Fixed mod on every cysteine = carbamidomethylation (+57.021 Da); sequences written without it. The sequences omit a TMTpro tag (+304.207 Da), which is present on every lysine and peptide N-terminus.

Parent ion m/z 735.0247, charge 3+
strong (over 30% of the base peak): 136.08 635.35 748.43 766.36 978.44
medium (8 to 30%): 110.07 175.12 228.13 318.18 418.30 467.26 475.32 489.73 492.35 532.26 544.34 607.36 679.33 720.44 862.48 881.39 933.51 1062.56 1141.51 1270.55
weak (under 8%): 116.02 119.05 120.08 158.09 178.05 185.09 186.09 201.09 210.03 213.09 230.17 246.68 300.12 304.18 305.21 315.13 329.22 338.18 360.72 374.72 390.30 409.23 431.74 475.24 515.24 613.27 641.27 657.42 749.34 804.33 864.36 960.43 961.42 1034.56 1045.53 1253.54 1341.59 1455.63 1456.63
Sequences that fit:
1) LGCINAEYPDSFGHYR: secure
Modified residues: only the fixed ones | Chemical formula: C92[13C]7H144N24[15N]2O29S | Calculated mass: 2202.0489 Da | Explained intensity: 84% | Bond coverage: 15 of 15 | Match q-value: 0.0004 | Protein match: Alpha-1,6-mannosyl-glycoprotein 2-beta-N-acetylglucosaminyltransferase (Mgat2, Q921V5) | Measured neutral mass: 2202.052 Da
Fragment assignments: 635.35 b3, 978.44 y8, 136.08 imm Y, 766.36 y6, 748.43 b4, 1062.56 b7, 881.39 y7, 862.48 b5, 1141.51 y9, 475.32 b2, 418.30 b1, 607.36 a3, 933.51 b6, 489.73 y8²⁺, 532.26 y4, 175.12 y1, 1270.55 y10, 110.07 imm H, 228.13 int(IN), 720.44 a4, 679.33 y5, 961.42 y8-NH3, 213.09 int(PD), 186.09 int(NA), 641.27 int(PDSFGH), 338.18 y2, 158.09 y1-NH3, 1341.59 y11, 201.09 int(AE), 315.13 int(NAE), 1045.53 b7-NH3, 1034.56 a7, 475.24 y3, 305.21 whole tag, 864.36 y7-NH3, 300.12 int(PDS), 185.09 int(PD-CO), 749.34 y6-NH3, 1456.63 y12+i, 120.08 imm F, 960.43 y8-H2O, 390.30 a1, 515.24 y4-NH3, 1455.63 y12

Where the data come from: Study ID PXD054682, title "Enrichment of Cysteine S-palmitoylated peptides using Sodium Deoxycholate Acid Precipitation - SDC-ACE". Species in the dataset: Acyrthosiphon pisum and Mus musculus. Conditions of this sample: material: tissue membrane protein fraction (pooled TMT mix of six tissues); tmt channels: kidney, heart, brain, liver, brown adipose tissue, white adipose tissue (2 replicates each), tissue mixture; extract: SDC-ACE enriched de-palmitoylated peptides; method: TMTpro labelling, high pH RP fractionation, Orbitrap Exploris 480, HCD; fraction: high pH fraction 04. Digestion protease: trypsin. The technique used to fragment the peptides was HCD.